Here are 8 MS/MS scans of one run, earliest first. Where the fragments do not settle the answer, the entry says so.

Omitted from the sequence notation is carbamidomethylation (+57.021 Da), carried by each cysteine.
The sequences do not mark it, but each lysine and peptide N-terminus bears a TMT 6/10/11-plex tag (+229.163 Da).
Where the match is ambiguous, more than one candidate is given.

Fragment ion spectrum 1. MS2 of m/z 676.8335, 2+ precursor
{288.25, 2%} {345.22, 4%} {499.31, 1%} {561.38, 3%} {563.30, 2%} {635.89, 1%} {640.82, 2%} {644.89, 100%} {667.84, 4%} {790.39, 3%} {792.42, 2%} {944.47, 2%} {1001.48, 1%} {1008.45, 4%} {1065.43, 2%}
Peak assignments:
288.25  y2 +LR
792.42  y6
1008.45  y8 +TD
345.22  b1 +N(deam)
561.38  b3 +TD
1065.43  b7
499.31  y4-NH3
667.84  p-H2O++
Matches:
1. N(deam)TDEM(ox)VELR, 50%
2. another sequence or form, 50%

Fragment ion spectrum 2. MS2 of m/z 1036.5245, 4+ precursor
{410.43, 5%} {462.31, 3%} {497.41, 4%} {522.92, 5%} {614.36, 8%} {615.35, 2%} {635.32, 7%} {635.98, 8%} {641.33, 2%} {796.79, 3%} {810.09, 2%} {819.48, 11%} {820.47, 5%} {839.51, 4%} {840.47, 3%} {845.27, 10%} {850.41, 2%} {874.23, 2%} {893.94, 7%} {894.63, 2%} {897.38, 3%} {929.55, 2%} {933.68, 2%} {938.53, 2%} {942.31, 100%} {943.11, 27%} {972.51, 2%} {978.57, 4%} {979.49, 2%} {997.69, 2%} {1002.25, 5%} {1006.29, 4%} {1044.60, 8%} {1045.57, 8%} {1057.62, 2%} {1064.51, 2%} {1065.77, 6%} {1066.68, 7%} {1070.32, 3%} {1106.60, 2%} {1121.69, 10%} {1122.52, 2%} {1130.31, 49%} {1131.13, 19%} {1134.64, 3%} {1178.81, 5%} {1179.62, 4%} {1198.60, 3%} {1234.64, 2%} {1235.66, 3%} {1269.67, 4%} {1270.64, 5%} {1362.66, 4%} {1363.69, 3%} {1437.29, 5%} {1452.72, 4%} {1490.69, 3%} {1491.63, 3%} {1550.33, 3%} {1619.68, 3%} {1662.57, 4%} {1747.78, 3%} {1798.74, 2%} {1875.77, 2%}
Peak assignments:
497.41  y4
819.48  y7 +PPQ
410.43  y7++
1044.60  y9 +PQ
522.92  y9++
1269.67  y11 +PQ
635.32  y11++
845.27  y15++
893.94  y16++ +P
942.31  y17++ +P
1134.64  y20++ +QQQ
1198.60  y21++ +Q
462.31  b2 +MT
850.41  b6
978.57  b7 +Q
1106.60  b8 +Q
1234.64  b9 +Q
1362.66  b10 +Q
1490.69  b11 +Q
1130.31  b17++
1178.81  b18++ +P
1437.29  b23++
1662.57  b27++
929.55  y8-H2O
820.47  y7 13C
979.49  b7 13C
1491.63  b11 13C
Matches:
1. MTPSGFQQQQQQQQQQQPPPPPQ(deam)PQPQPPQPQPR isolated at M+1, 15%
2. MTPSGFQQQQQQQQQQQPPPPPQPQPQPPQPQPR isolated at M+2, 10%
3. MTPSGFQQQQQQ(deam)QQQQQPPPPPQPQPQPPQPQPR isolated at M+1, 10%
4. MTPSGFQQQQQ(deam)QQQQQQPPPPPQPQPQPPQPQPR isolated at M+1, 10%
5. another sequence or form, 55%

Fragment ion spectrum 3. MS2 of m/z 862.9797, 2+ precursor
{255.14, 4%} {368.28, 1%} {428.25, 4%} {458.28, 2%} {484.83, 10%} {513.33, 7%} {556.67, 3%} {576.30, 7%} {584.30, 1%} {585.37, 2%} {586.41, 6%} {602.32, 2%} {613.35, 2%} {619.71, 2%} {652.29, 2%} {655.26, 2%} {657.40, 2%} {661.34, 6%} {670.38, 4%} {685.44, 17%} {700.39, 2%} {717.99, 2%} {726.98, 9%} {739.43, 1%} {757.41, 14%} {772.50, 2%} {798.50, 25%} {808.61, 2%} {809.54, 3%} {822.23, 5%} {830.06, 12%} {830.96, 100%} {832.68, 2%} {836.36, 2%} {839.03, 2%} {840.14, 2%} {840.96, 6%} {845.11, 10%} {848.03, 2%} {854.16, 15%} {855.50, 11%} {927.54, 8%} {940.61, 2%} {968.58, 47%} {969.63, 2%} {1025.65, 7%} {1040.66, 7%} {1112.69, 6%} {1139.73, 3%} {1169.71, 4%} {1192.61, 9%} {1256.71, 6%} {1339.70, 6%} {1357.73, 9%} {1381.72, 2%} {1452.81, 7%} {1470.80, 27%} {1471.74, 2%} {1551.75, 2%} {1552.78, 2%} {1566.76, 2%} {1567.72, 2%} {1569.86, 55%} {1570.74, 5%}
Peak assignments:
255.14  y2 +VH
368.28  y3 +I
613.35  y6 +GST
700.39  y7 +S
757.41  y8 +G
927.54  y10 +GI
1040.66  y11 +L
1139.73  y12 +V
458.28  b2 +NN
586.41  b3 +Q
685.44  b4 +V
798.50  b5 +L
855.50  b6 +G
968.58  b7 +I
1025.65  b8 +G
1112.69  b9 +S
1169.71  b10 +G
1256.71  b11 +S
1357.73  b12 +T
1470.80  b13 +I
1569.86  b14 +V
739.43  y8-H2O
1339.70  b12-H2O
1452.81  b13-H2O
1552.78  b14-NH3
940.61  a7
854.16  p-H2O++
969.63  b7 13C
1471.74  b13 13C
1570.74  b14 13C
Matches:
1. NNQVLGIGSGSTIVH, 99%
PTMs: only the fixed ones
Calculated mass: 1723.9420 Da
Taxon: Homo sapiens
Specificity: one end was not made by the enzyme
Order not shown by the fragments: N1-N2

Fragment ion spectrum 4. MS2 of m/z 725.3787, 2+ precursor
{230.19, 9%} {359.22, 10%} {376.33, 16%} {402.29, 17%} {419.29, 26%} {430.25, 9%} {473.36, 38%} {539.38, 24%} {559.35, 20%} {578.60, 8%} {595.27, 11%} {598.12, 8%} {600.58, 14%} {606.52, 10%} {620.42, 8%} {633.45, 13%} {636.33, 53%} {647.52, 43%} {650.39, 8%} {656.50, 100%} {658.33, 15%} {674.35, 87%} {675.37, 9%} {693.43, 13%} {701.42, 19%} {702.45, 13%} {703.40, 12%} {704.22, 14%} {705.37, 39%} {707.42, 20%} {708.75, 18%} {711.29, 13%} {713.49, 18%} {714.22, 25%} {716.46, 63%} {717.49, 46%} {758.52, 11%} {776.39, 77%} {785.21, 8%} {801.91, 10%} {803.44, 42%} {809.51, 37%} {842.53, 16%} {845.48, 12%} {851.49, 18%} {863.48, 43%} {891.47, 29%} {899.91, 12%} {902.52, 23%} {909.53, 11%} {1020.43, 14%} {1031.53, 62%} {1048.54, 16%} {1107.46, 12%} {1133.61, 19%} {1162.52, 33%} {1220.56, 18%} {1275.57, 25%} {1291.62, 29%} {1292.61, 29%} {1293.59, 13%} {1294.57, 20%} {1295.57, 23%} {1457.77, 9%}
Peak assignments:
419.29  y3 +MLR
647.52  y5 +VE
776.39  y6 +Q(deam)
891.47  y7 +D
1020.43  y8 +E
1133.61  y9 +L
430.25  b2 +SL
559.35  b3 +E
674.35  b4 +D
803.44  b5 +Q(deam)
902.52  b6 +V
1031.53  b7 +E
1162.52  b8 +M
1275.57  b9 +L
402.29  a2 or y3-NH3
716.46  p-H2O++
675.37  b4 13C
Matches:
1. SLEDQ(deam)VEMLR, 99%
PTMs: deamidation on Q5
Calculated mass: 1448.7384 Da
Taxon: Homo sapiens
Order not shown by the fragments: none

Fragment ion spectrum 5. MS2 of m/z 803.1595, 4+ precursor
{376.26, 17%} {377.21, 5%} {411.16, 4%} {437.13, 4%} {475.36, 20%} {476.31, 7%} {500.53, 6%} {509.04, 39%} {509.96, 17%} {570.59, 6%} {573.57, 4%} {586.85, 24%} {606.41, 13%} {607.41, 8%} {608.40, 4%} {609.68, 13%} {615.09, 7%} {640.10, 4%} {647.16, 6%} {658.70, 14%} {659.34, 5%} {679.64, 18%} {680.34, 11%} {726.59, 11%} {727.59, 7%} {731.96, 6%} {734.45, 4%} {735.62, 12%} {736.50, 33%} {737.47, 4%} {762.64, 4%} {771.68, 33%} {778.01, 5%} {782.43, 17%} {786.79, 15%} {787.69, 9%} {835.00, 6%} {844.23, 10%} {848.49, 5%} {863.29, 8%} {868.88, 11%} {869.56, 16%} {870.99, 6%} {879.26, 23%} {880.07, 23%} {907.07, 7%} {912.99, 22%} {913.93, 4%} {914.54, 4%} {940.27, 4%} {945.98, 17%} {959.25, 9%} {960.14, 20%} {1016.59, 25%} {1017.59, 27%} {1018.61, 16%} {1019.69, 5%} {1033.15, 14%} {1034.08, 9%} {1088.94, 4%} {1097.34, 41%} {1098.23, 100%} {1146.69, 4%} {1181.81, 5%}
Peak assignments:
376.26  y1 +K
475.36  y2 +V
606.41  y3 +M
734.45  y4 +Q
848.49  y5 +N
1016.59  y7 +PA
509.04  y7++
762.64  y11++
736.50  b11++
786.79  b12++ +T
844.23  b13++ +N
879.26  b14++ +A
1033.15  b16++ +CF
1097.34  b17++ +E
1181.81  b19++ +PA
1017.59  y16-H2O++
377.21  y1 13C
476.31  y2 13C
Matches:
1. AYHEQ(deam)LSVAEITNACFEPANQMVK, 55%
2. AYHEQLSVAEITN(deam)ACFEPANQMVK, 20%
3. AYHEQLSVAEITNACFEPANQMVK isolated at M+1, 15%

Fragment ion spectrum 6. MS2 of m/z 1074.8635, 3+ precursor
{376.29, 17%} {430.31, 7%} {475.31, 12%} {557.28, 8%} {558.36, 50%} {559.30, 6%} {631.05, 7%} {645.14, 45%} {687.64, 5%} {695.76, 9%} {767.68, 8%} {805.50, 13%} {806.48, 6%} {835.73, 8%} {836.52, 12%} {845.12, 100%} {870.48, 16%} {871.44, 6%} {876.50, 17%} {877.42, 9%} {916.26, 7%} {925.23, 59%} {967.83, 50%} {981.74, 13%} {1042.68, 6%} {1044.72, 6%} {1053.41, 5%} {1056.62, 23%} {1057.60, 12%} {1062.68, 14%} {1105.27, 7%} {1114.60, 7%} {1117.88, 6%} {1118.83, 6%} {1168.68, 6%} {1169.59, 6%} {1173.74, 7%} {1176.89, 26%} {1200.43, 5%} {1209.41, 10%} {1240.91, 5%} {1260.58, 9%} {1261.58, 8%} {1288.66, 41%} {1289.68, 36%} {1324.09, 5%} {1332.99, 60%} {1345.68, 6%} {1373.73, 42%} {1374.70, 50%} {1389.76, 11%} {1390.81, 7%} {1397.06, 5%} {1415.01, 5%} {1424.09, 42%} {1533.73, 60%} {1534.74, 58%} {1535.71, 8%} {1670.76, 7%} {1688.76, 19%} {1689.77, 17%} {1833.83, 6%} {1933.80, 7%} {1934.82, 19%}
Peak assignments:
376.29  y1 +K
475.31  y2 +V
805.50  y5 +CGL
876.50  y6 +A
1062.68  y8 +GE
1288.66  y10 +PE
645.14  y10++
1389.76  y11 +T
695.76  y11++
1688.76  y14 +PSD
845.12  y14++
925.23  y15++ +C
981.74  y16++ +L
1176.89  y19++ +WGM(ox)
1240.91  y20++ +Q
1332.99  y22++ +PS
430.31  b2 +SL
558.36  b3 +Q
870.48  b6 +PSQ
1056.62  b7 +W
557.28  b8++ +G
1260.58  b9 +M(ox)
1373.73  b10 +L
1533.73  b11 +C
1933.80  b15
967.83  b15++
1209.41  b20++
1424.09  b24++
1044.72  y8-H2O
1670.76  y14-H2O
1345.68  a10
559.30  b3 13C
806.48  y5 13C
871.44  b6 13C
877.42  y6 13C
1057.60  b7 13C
1261.58  b9 13C
1289.68  y10 13C
1390.81  y11 13C
1534.74  b11 13C
1689.77  y14 13C
Matches:
1. SLQPSQWGM(ox)LCPSDTPEGEACGLVK isolated at M+1, 90%
2. SLQPSQ(deam)WGM(ox)LCPSDTPEGEACGLVK, 5%
PTMs: oxidation on M9
Calculated mass: 3220.5609 Da
Taxon: Homo sapiens
Order not shown by the fragments: S1-L2, P4-S5, P12-D14, P16-E17, G18-E19, C21-L23

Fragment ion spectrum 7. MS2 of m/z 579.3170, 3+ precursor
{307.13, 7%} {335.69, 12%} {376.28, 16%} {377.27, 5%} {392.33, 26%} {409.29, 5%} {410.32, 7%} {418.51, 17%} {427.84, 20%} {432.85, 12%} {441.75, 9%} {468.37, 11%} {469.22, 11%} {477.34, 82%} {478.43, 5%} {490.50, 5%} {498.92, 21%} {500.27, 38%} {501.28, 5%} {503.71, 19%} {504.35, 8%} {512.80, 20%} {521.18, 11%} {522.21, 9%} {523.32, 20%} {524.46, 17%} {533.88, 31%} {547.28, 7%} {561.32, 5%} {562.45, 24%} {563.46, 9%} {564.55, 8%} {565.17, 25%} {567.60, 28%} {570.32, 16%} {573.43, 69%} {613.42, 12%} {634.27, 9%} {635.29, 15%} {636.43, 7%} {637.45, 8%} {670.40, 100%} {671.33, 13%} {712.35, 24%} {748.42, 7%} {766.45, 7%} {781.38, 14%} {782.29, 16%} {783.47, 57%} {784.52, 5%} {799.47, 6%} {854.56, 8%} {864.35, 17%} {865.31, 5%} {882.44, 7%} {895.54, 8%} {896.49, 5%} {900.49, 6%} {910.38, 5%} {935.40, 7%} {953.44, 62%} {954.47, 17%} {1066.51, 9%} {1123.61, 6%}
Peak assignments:
565.17  y4
712.35  y5 +F
799.47  y6 +S
882.44  y7 +T(-h2o)
441.75  y7++
953.44  y8 +A
477.34  y8++
1066.51  y9 +L
533.88  y9++
1123.61  y10 +G
562.45  y10++
500.27  b3 +VGN
613.42  b4 +L
670.40  b5 +G
783.47  b6 +L
854.56  b7 +A
427.84  b7++
512.80  b9++ +T(-h2o)S
547.28  y4-H2O
864.35  y7-H2O
432.85  y7-H2O++
935.40  y8-H2O
468.37  y8-H2O++
766.45  b6-NH3
781.38  b13++ or y6-H2O
573.43  p-H2O+++
501.28  b3 13C
671.33  b5 13C
784.52  b6 13C
865.31  y7-H2O 13C
954.47  y8 13C
Matches:
1. VGNLGLAT(-h2o)SFFNER, 85%
2. another sequence or form, 15%
PTMs: dehydration on T8
Calculated mass: 1734.9256 Da
Taxon: Homo sapiens
Order not shown by the fragments: V1-N3, F11-R14

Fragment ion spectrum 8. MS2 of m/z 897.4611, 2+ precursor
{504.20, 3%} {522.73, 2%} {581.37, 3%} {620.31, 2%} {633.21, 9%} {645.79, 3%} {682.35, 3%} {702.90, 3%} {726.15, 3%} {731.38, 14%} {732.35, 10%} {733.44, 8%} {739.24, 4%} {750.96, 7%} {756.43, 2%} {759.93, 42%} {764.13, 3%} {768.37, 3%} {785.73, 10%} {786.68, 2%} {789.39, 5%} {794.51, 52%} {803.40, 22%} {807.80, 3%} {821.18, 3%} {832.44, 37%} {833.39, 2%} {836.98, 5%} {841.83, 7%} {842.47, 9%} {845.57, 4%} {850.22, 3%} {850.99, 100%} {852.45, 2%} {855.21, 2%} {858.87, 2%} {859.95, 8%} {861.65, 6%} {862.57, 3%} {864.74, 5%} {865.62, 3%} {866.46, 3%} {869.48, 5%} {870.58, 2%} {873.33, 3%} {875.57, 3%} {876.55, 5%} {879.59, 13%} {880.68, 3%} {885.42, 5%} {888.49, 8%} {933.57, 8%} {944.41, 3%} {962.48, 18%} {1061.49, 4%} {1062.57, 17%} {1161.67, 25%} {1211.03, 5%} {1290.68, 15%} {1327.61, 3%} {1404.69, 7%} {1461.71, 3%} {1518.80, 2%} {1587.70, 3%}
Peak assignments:
504.20  y6
633.21  y7 +E
732.35  y8 +V
962.48  y10 +TE
1061.49  y11 +V
620.31  b4
733.44  b5 +L
832.44  b6 +V
933.57  b7 +T
1062.57  b8 +E
1161.67  b9 +V
1290.68  b10 +E
1404.69  b11 +N
1461.71  b12 +G
1518.80  b13 +G
944.41  y10-H2O
1587.70  b14-H2O
888.49  p-H2O++
833.39  b6 13C
Matches:
1. GADFLVTEVENGGSLG, 99%
PTMs: only the fixed ones
Calculated mass: 1792.9046 Da
Taxon: Homo sapiens
Specificity: one end was not made by the enzyme
Order not shown by the fragments: G1-F4, S14-G16

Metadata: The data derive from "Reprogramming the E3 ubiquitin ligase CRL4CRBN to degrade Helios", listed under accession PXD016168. The sample analysed here came from Homo sapiens. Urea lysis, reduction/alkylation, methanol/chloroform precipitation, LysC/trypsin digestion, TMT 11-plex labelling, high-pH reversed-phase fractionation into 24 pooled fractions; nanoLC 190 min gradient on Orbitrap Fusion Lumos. The sample: run type: fraction series; strain: Jurkat; material: cells; health: T-cell acute lymphoblastic leukemia cell line; time: 4 hours; tmt channels: vehicle (DMSO) x3, ALV1 1 µM, ALV2 1 µM; fraction: 3. Digestion enzyme: trypsin. Fragmentation: CID; instrument: Orbitrap Fusion Lumos. Low-resolution MS/MS; allow 0.5 m/z on fragment masses.